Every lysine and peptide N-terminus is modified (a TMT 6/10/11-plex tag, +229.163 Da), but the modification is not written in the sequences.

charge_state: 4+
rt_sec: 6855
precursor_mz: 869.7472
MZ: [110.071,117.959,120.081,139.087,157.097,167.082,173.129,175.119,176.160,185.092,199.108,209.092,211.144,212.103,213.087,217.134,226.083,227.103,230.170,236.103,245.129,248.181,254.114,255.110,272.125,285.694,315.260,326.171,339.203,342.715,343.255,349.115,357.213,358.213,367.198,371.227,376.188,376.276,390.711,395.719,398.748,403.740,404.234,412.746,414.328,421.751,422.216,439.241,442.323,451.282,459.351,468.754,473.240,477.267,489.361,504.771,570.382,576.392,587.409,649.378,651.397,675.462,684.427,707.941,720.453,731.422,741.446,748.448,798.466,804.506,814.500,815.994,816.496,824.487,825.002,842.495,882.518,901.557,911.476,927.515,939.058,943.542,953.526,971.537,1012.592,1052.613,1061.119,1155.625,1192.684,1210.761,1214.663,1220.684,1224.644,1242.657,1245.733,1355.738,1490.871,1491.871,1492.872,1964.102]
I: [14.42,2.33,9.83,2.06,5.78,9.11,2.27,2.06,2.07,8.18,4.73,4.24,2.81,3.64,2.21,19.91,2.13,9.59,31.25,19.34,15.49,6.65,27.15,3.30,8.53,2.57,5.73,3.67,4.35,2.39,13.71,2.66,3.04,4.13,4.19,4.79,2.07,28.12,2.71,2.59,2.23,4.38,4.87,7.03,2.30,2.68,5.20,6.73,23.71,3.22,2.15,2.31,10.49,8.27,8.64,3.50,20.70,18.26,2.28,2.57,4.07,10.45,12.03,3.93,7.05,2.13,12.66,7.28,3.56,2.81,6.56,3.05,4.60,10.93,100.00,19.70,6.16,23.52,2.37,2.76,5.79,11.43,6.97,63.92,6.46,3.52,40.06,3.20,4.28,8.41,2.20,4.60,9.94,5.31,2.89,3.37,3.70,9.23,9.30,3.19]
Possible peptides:
#1 LVQNGTEPSSLPFLDPNARPLVPEVSIK, confident, 99%
Elemental formula: C152[13C]8H261N37[15N]2O46
Calculated mass: 3474.9492 Da
Mass error: +3.0 ppm
Intensity explained: 78%
Backbone bonds with an ion: 21 of 27
Protein: Multifunctional protein CAD (CAD, P27708)
Position in protein: 138-165
Protein's organism: Homo sapiens
Measured neutral mass: 3474.960 Da
Order not shown by the fragments: P8-S9, P16-R19, P20-V22
Interpreted peaks: 120.08 (imm F); 157.10 (internal-PS-CO); 167.08 (internal-PS-H2O); 185.09 (internal-PS); 199.11 (internal-EP-CO); 209.09 (internal-EP-H2O); 211.14 (internal-LP); 212.10 (internal-PN); 213.09 (internal-DP); 217.13 (internal-PF-CO); 227.10 (internal-EP); 230.17 (whole tag); 245.13 (internal-PF); 254.11 (internal-PSS-H2O); 272.13 (internal-PSS); 315.26 (a1); 326.17 (internal-LDP); 343.26 (b1); 358.21 (internal-LPF); 376.19 (internal-FLD); 376.28 (y1); 414.33 (a2); 439.24 (internal-PNAR); 442.32 (b2); 451.28 (y6(2+)); 473.24 (internal-PFLD); 489.36 (y2); 570.38 (b3); 576.39 (y3); 649.38 (internal-PNARPL); 675.46 (y4); 684.43 (b4); 741.45 (b5); 804.51 (y5); 814.50 (a6); 815.99 (y13-H2O(2+)); 816.50 (y13-NH3(2+)); 824.49 (b6-H2O); 825.00 (y13(2+)); 842.50 (b6); 882.52 (y14(2+)); 901.56 (y6); 939.06 (y15(2+)); 943.54 (a7); 953.53 (b7-H2O); 971.54 (b7); 1012.59 (y16(2+)); 1052.61 (y17-NH3(2+)); 1061.12 (y17(2+)); 1155.63 (b9); 1210.76 (y9); 1214.66 (a10); 1224.64 (b10-H2O); 1242.66 (b10); 1355.74 (b11)

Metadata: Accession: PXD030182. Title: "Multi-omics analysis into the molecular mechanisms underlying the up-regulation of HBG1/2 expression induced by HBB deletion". The sample derives from Homo sapiens. Sample details: strain: HUDEP2; material: cells; mixed conditions: wild type and HBB knockout. The protein sample was treated with trypsin for digestion. Instrument used: LTQ Orbitrap. Fragmentation used: HCD.